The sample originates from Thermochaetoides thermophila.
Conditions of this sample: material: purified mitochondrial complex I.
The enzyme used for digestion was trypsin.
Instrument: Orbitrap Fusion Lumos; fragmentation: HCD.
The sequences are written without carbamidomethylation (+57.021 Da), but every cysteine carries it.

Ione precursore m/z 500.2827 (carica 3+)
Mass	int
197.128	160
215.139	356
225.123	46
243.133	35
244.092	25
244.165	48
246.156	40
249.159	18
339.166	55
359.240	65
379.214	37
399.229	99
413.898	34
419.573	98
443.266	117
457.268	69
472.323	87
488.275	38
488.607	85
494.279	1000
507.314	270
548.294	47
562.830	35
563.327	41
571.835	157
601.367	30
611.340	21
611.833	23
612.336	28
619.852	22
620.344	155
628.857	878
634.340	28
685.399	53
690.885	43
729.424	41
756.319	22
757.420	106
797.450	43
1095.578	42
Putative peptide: EINEKRQELLAR - high, 99%
Matched intensity: 80%; Bonds covered: 10 of 11; Taxon: Chaetomium thermophilum; Neutral mass: 1497.826 Da; Order taken from the database: A11-R12
Explained peaks: [(215.139, "a(2)"), (225.123, "b(2)-H2O"), (243.133, "b(2)"), (244.092, "internal NE"), (246.156, "y(2)"), (339.166, "b(3)-H2O"), (359.240, "y(3)"), (419.573, "y(10)+++"), (443.266, "y(7)++"), (457.268, "y(11)+++"), (472.323, "y(4)"), (494.279, "parent-H2O+++"), (507.314, "y(8)++"), (562.830, "y(9)-H2O++"), (563.327, "y(9)-NH3++"), (571.835, "y(9)++"), (601.367, "y(5)"), (619.852, "y(10)-H2O++"), (620.344, "y(10)-NH3++"), (628.857, "y(10)++"), (685.399, "y(11)++"), (729.424, "y(6)")]